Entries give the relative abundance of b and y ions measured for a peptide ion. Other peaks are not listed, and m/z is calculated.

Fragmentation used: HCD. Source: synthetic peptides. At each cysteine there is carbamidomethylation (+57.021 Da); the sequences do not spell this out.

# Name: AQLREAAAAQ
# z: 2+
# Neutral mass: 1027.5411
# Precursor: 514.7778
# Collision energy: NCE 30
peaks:
147.076; 100 y1
200.103; 10 b2
218.114; 46 y2
289.151; 5 y3
335.188; 3 b6²⁺
360.188; 1 y4
370.706; 11 b7²⁺
406.225; 9 b8²⁺
441.743; 2 b9²⁺
469.288; 4 b4
598.331; 3 b5
669.368; 9 b6
716.369; 4 y7
740.405; 32 b7
811.442; 71 b8
829.453; 8 y8
882.479; 86 b9
END

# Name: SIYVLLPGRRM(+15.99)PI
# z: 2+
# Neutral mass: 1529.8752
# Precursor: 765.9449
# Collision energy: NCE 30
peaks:
132.102; 8 y1
201.123; 33 b2
229.155; 30 y2
364.187; 100 b3
421.737; 18 y7²⁺
463.255; 100 b4
576.339; 57 b5
578.353; 77 b10²⁺
651.871; 74 b11²⁺
689.423; 11 b6
842.466; 21 y7
END

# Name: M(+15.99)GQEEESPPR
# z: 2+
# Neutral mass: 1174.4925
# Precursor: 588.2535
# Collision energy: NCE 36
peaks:
175.119; 19 y1
205.064; 25 b2
272.172; 18 y2
333.123; 35 b3
369.224; 90 y3
456.257; 92 y4
462.165; 7 b4
585.299; 57 y5
591.208; 3 b5
714.342; 75 y6
843.384; 100 y7
971.443; 18 y8
1028.464; 34 y9
END

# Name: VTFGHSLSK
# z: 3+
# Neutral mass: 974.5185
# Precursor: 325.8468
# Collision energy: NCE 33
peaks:
147.113; 55 y1
201.123; 27 b2
234.145; 99 y2
286.164; 39 y5²⁺
314.674; 36 y6²⁺
347.229; 29 y3
388.208; 22 y7²⁺
415.214; 10 b8²⁺
434.261; 100 y4
438.732; 2 y8²⁺
542.272; 11 b5
571.320; 29 y5
628.341; 88 y6
775.410; 11 y7
END

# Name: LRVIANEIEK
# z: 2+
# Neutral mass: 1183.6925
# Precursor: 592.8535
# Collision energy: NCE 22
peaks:
147.113; 87 y1
270.192; 19 b2
276.155; 90 y2
369.261; 7 b3
389.239; 47 y3
398.737; 26 b7²⁺
455.279; 11 b8²⁺
482.345; 9 b4
519.801; 17 b9²⁺
553.382; 14 b5
632.325; 7 y5
667.425; 12 b6
703.362; 12 y6
796.468; 91 b7
816.446; 7 y7
909.552; 96 b8
915.515; 25 y8
1038.594; 100 b9
END